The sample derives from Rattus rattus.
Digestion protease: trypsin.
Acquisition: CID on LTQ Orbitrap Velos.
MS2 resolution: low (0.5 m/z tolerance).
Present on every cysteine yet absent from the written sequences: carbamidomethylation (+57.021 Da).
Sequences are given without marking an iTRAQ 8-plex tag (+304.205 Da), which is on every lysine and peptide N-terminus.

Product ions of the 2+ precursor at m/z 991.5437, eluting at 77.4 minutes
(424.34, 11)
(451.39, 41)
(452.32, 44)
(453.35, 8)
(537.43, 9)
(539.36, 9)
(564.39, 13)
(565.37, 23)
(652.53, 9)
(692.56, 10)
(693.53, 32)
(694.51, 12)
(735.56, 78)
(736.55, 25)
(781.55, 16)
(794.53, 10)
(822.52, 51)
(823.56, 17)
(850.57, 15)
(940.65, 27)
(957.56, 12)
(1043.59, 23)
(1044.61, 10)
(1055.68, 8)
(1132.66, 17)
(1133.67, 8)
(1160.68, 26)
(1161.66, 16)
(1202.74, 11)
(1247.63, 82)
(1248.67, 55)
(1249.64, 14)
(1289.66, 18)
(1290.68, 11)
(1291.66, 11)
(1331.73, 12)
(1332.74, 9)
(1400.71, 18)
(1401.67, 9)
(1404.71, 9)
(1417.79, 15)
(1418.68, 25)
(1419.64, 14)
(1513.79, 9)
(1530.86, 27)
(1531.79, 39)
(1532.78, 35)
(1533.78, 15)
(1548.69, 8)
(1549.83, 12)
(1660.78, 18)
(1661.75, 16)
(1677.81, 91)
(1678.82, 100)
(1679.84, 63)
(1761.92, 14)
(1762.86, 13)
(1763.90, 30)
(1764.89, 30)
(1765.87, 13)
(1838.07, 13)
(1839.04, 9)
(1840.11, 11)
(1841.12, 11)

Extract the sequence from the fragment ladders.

With m/z 991.5437 and charge 2+, the precursor has a neutral mass of 1981.073 Da.

In the y series, reading runs from the C-terminus and begins at water plus a proton (19.018):
y1 451.39: +432.37 = K(+304.21)
y2 564.39: +113.00 = L/I
y4 735.56: +171.17 = tentatively G + N, order unknown
y5 850.57: +115.01 = D
y7 1160.68: +310.11 = tentatively F + Y, or M(+15.99) + Y, order unknown
y8 1289.66: +128.98 = E
y9 1417.79: +128.13 = Q
y10 1530.86: +113.07 = L/I
Delta (MH+ - last y): 451.22 = F with the terminal +304.21

Beginning at a proton (1.007), read the b ions from the N-terminus:
b1 452.32: +451.31 = F with the terminal +304.21
b2 565.37: +113.05 = L/I
b3 693.53: +128.16 = Q
b4 822.52: +128.99 = E
b6 1132.66: +310.14 = tentatively F + Y, or M(+15.99) + Y, order unknown
b7 1247.63: +114.97 = D
b9 1418.68: +171.05 = tentatively G + N, order unknown
b10 1531.79: +113.11 = L/I
From the last b ion up to MH+ less water: 432.28 = K(+304.21)

Combined: FLQE(310.14 Da)D(171.05 Da)LK. These steps give only the mass of each gap. Read L as L or I.

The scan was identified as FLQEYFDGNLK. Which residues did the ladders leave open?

The gap of 310.14 is YF, calculated 310.132.
The gap of 171.05 is GN, calculated 171.064.
Whole peptide: calculated 1981.077 Da, measured 1981.073.

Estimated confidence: near certain
Interpreted peaks: 424.34 is a1, 451.39 is y1, 452.32 is b1, 453.35 is b1 M+1, 537.43 is a2, 564.39 is y2, 565.37 is b2, 693.53 is b3, 694.51 is b3 M+1, 735.56 is y4, 736.55 is y4 M+1, 794.53 is a4, 822.52 is b4, 823.56 is b4 M+1, 850.57 is y5, 957.56 is a5, 1132.66 is b6, 1133.67 is b6 M+1, 1160.68 is y7, 1161.66 is y7 M+1, 1247.63 is b7, 1248.67 is b7 M+1, 1289.66 is y8, 1290.68 is y8 M+1, 1400.71 is b9-H2O or y9-NH3, 1417.79 is y9, 1418.68 is b9, 1419.64 is b9 M+1, 1513.79 is b10-H2O or y10-NH3, 1530.86 is y10, 1531.79 is b10, 1532.78 is b10 M+1